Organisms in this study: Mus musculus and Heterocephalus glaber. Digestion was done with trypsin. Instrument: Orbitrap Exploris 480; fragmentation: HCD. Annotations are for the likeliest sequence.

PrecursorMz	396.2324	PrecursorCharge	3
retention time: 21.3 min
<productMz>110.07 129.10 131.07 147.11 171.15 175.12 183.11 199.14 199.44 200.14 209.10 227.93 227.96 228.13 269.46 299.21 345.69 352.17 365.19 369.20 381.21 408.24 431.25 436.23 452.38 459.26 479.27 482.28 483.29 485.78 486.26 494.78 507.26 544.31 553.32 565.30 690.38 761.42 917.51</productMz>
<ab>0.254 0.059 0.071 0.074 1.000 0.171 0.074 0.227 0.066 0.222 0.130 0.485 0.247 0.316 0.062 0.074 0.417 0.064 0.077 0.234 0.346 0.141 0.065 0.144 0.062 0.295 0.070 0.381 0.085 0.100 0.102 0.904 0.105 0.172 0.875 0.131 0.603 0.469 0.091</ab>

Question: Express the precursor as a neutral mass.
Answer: It is 1185.675 Da, since (m/z − 1.00728) × 3 gives that value.

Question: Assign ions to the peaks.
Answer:
175.12,y1
369.20,y3
482.28,y4
553.32,y5
690.38,y6
345.69,y6++
761.42,y7
381.21,y7++
917.51,y9
459.26,y9++
494.78,y10++
544.31,y11++
199.14,b2
486.26,y10-NH3++
171.15,a2
209.10,internal AH
228.13,internal VAG
365.19,internal GVAH
110.07,imm H

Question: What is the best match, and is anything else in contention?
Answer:
1. VVAGVAHALGHR (prob. 99%)